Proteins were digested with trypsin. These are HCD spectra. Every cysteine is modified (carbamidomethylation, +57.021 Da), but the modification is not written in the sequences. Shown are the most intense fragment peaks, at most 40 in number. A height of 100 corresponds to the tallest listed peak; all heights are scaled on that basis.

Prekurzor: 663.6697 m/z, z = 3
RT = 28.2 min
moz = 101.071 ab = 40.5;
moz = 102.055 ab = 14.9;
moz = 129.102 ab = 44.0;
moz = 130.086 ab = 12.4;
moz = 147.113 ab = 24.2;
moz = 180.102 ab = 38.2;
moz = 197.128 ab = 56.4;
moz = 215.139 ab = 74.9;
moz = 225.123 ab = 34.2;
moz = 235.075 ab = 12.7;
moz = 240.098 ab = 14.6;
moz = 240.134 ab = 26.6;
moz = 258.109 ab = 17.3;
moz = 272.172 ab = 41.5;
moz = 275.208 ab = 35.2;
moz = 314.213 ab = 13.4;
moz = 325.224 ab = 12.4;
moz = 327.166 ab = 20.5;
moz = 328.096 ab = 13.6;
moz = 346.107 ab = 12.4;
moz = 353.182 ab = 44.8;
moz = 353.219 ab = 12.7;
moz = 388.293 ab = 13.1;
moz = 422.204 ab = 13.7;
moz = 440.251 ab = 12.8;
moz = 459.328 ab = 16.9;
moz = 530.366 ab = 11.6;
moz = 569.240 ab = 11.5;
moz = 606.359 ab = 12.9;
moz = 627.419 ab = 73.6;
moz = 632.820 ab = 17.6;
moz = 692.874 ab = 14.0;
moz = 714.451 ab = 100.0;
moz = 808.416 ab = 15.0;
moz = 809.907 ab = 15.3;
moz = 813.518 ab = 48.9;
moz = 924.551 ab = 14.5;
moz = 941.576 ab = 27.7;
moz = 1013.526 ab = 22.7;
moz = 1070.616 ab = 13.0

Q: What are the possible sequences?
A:
1) ELQSM[Oxidation]ADQEQVSPAAIKK, 0.99

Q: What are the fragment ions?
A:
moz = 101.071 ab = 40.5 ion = imm. Q;
moz = 102.055 ab = 14.9 ion = a1;
moz = 129.102 ab = 44.0 ion = y1-H2O;
moz = 130.086 ab = 12.4 ion = y1-NH3;
moz = 147.113 ab = 24.2 ion = y1;
moz = 180.102 ab = 38.2 ion = n/a;
moz = 197.128 ab = 56.4 ion = n/a;
moz = 215.139 ab = 74.9 ion = a2;
moz = 225.123 ab = 34.2 ion = b2-H2O;
moz = 235.075 ab = 12.7 ion = SM[Oxidation] internal;
moz = 240.098 ab = 14.6 ion = QE-H2O internal;
moz = 240.134 ab = 26.6 ion = PAA internal;
moz = 258.109 ab = 17.3 ion = QE internal;
moz = 272.172 ab = 41.5 ion = n/a;
moz = 275.208 ab = 35.2 ion = y2;
moz = 314.213 ab = 13.4 ion = y6²⁺;
moz = 325.224 ab = 12.4 ion = n/a;
moz = 327.166 ab = 20.5 ion = SPAA internal;
moz = 328.096 ab = 13.6 ion = n/a;
moz = 346.107 ab = 12.4 ion = n/a;
moz = 353.182 ab = 44.8 ion = b3-H2O;
moz = 353.219 ab = 12.7 ion = PAAI internal;
moz = 388.293 ab = 13.1 ion = y3;
moz = 422.204 ab = 13.7 ion = n/a;
moz = 440.251 ab = 12.8 ion = n/a;
moz = 459.328 ab = 16.9 ion = y4;
moz = 530.366 ab = 11.6 ion = y5;
moz = 569.240 ab = 11.5 ion = n/a;
moz = 606.359 ab = 12.9 ion = n/a;
moz = 627.419 ab = 73.6 ion = y6;
moz = 632.820 ab = 17.6 ion = n/a;
moz = 692.874 ab = 14.0 ion = y13²⁺;
moz = 714.451 ab = 100.0 ion = y7;
moz = 808.416 ab = 15.0 ion = n/a;
moz = 809.907 ab = 15.3 ion = y15²⁺;
moz = 813.518 ab = 48.9 ion = y8;
moz = 924.551 ab = 14.5 ion = y9-NH3;
moz = 941.576 ab = 27.7 ion = y9;
moz = 1013.526 ab = 22.7 ion = n/a;
moz = 1070.616 ab = 13.0 ion = y10